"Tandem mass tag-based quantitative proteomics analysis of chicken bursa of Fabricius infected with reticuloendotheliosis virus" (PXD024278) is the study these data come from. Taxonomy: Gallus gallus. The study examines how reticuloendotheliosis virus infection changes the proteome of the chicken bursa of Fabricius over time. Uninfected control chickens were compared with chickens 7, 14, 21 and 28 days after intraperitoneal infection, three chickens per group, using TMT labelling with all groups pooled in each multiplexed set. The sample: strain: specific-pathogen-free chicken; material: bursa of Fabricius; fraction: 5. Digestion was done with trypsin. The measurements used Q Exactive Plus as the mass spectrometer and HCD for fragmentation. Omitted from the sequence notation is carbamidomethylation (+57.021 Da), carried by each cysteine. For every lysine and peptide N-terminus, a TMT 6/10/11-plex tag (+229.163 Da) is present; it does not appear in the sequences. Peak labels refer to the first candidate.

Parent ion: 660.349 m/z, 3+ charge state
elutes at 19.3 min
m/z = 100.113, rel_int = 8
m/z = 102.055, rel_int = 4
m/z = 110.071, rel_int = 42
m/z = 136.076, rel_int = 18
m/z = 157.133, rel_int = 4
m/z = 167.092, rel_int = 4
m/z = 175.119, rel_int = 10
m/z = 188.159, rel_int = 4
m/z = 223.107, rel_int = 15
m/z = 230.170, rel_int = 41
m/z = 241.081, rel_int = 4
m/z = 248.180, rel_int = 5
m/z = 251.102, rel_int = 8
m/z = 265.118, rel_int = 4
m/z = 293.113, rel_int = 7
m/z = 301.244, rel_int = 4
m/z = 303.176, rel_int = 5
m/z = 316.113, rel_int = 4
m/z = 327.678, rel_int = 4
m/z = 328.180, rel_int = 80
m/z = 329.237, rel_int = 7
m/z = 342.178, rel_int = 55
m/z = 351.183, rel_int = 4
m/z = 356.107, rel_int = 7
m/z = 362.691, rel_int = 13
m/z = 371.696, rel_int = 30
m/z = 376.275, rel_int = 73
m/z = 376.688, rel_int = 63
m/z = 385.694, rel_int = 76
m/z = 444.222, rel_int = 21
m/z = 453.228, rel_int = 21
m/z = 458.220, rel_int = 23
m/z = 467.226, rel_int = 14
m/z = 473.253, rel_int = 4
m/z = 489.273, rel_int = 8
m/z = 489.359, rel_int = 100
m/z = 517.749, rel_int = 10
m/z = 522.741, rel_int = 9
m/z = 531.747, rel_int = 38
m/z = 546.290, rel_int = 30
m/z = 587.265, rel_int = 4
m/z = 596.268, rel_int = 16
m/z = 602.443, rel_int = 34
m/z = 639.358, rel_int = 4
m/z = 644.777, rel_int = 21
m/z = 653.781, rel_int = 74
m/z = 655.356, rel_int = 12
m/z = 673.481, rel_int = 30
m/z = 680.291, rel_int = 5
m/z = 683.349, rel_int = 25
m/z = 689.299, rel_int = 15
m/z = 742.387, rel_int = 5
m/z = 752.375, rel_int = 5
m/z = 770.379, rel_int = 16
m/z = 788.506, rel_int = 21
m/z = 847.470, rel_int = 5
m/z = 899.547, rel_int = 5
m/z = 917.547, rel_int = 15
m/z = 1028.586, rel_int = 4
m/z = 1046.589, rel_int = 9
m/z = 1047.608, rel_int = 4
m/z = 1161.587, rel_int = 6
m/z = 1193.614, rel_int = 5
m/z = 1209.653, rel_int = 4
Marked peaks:
376.275 → y1 +K
489.359 → y2 +L
602.443 → y3 +I
673.481 → y4 +A
788.506 → y5 +D
917.547 → y6 +E
1046.589 → y7 +E
1209.653 → y8 +Y
329.237 → b1 +V
489.273 → b2 +C
546.290 → b3 +G
683.349 → b4 +H
342.178 → b4^2
770.379 → b5 +S
385.694 → b5^2
467.226 → b6^2 +Y
531.747 → b7^2 +E
596.268 → b8^2 +E
653.781 → b9^2 +D
689.299 → b10^2 +A
1028.586 → y7-H2O
752.375 → b5-H2O
376.688 → b5-H2O^2
458.220 → b6-H2O^2
522.741 → b7-H2O^2
587.265 → b8-H2O^2
644.777 → b9-H2O^2
680.291 → b10-H2O^2
301.244 → a1
655.356 → a4
742.387 → a5
223.107 → SY-CO internal
251.102 → SY internal
265.118 → YE-CO internal
293.113 → YE internal
316.113 → EDA internal
102.055 → imm(E)
110.071 → imm(H)
136.076 → imm(Y)
230.170 → cleaved tag
Best hit: VCGHSYEEDAILK - near certain, 99%
Mods: only the fixed ones | Chemical formula: C81[13C]8H141N19[15N]2O27S | Monoisotopic mass: 1978.0236 Da | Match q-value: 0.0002 | Protein's organism: Gallus gallus | Observed mass: 1978.025 Da